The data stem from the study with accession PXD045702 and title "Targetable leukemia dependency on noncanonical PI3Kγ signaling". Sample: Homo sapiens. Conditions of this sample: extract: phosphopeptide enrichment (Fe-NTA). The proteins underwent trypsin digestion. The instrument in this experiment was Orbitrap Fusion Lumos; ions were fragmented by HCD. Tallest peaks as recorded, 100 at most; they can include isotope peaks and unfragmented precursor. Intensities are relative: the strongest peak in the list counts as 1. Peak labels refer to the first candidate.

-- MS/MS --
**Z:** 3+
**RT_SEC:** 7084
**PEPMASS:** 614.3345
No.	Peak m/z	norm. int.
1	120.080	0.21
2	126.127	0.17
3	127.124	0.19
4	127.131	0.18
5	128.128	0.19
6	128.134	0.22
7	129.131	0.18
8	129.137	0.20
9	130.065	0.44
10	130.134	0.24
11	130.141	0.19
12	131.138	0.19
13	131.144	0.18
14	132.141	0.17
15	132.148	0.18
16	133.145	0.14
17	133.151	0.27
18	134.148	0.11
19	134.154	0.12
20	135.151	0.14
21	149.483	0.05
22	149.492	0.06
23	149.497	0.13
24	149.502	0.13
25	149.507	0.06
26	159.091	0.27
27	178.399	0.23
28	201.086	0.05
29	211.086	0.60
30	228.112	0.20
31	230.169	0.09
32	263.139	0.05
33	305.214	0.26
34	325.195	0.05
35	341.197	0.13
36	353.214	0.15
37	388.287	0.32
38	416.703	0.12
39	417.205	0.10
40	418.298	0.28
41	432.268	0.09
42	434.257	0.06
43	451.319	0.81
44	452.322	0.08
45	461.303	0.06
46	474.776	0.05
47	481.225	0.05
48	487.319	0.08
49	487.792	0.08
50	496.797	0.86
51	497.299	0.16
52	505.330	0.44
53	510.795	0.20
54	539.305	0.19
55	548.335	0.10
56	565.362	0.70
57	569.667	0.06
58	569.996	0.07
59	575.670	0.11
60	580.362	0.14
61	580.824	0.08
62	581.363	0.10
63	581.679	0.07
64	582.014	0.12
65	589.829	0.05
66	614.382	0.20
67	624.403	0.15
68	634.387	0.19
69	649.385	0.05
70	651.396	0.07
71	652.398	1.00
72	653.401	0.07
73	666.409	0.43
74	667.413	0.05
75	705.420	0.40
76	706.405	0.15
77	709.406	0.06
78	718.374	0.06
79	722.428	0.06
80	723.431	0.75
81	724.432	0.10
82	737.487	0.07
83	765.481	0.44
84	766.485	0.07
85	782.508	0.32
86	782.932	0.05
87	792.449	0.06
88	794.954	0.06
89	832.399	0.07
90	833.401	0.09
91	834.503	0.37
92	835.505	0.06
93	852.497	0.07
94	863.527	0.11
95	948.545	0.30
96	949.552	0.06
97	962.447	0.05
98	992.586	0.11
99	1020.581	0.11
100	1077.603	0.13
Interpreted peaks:
imm. F: 120.080
reporter ion: 126.127
reporter ion: 127.124
reporter ion: 127.131
reporter ion: 128.128
reporter ion: 128.134
reporter ion: 129.131
reporter ion: 129.137
reporter ion: 130.134
reporter ion: 130.141
reporter ion: 131.138
reporter ion: 131.144
reporter ion: 132.141
reporter ion: 132.148
reporter ion: 133.145
reporter ion: 133.151
reporter ion: 134.148
reporter ion: 134.154
reporter ion: 135.151
imm. W: 159.091
tag ion: 305.214
y3-NH3(2+): 325.195
y4-H2O(2+): 353.214
b1: 418.298
y1: 451.319
y1 M+1: 452.322
b2-H2O: 487.319
b2: 505.330
y2-NH3: 548.335
y2: 565.362
precursor-H3PO4(3+): 581.679
precursor-H3PO4(3+) M+1: 582.014
a3: 624.403
b3-H2O: 634.387
y3-NH3: 649.385
b3: 652.398
b3 M+1: 653.401
y3: 666.409
y3 M+1: 667.413
y4-H2O: 705.420
y4-NH3: 706.405
y4: 723.431
y4 M+1: 724.432
a4: 737.487
b4: 765.481
b4 M+1: 766.485
b5-H3PO4: 834.503
b5-H3PO4 M+1: 835.505
b6-H3PO4: 1020.581
b7-H3PO4: 1077.603
Top hit: [+304.2071]-LSFLS[+79.9663]WGTNK[+304.2071]
Posterior probability: 99%
Other candidates: none
PTMs: a TMTpro tag on the N-terminus, phosphorylation on S5 and a TMTpro tag on K10
Observed mass: 1839.982 Da
Order not fixed by the main ion series: S5-W6